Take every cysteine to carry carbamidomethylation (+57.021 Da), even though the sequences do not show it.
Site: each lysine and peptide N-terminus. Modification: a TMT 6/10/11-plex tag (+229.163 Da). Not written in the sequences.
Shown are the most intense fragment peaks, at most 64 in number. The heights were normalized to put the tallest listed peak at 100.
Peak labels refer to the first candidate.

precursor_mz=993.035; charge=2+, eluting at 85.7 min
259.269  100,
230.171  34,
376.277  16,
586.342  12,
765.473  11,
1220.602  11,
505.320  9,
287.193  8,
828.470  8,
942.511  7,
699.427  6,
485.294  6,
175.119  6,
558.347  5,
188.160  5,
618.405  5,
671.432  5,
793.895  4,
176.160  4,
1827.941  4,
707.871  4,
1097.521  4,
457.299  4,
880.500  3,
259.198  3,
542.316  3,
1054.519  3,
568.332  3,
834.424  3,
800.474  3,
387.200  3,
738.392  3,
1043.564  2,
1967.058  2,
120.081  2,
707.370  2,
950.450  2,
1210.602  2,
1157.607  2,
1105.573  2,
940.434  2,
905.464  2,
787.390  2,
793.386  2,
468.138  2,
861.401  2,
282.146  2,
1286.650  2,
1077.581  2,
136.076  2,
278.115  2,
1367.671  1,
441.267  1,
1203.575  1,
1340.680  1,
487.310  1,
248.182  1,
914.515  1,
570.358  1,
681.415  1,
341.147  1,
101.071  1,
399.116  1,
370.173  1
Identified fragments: 376.277 (y1 +K); 505.320 (y2 +E); 618.405 (y3 +L); 765.473 (y4 +F); 880.500 (y5 +D); 1043.564 (y6 +Y); 1157.607 (y7 +N); 1286.650 (y8 +E); 287.193 (b1 +G); 485.294 (b3 +PT); 586.342 (b4 +T); 699.427 (b5 +L); 828.470 (b6 +E); 942.511 (b7 +N); 1105.573 (b8 +Y); 1220.602 (b9 +D); 1367.671 (b10 +F); 487.310 (y2-H2O); 568.332 (b4-H2O); 681.415 (b5-H2O); 1203.575 (b9-NH3); 259.198 (a1); 457.299 (a3); 558.347 (a4); 671.432 (a5); 800.474 (a6); 914.515 (a7); 1077.581 (a8); 120.081 (immonium F); 136.076 (immonium Y); 230.171 (tag ion)
Proposed peptide: GPTTLENYDFLEK (near certain, 99%)
Elemental formula: C85[13C]8H143N17[15N]2O28
Monoisotopic mass: 1984.0559 Da
Bonds covered: 11 of 12
Taxon: Bacillus subtilis

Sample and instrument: Sample from Bacillus subtilis PY79. Sample conditions: strain: PY79; material: mature spores; extract: high pH reversed-phase peptide fraction; fraction: 3. Peptides were produced with trypsin as the protease. MS/MS acquired on Orbitrap Fusion.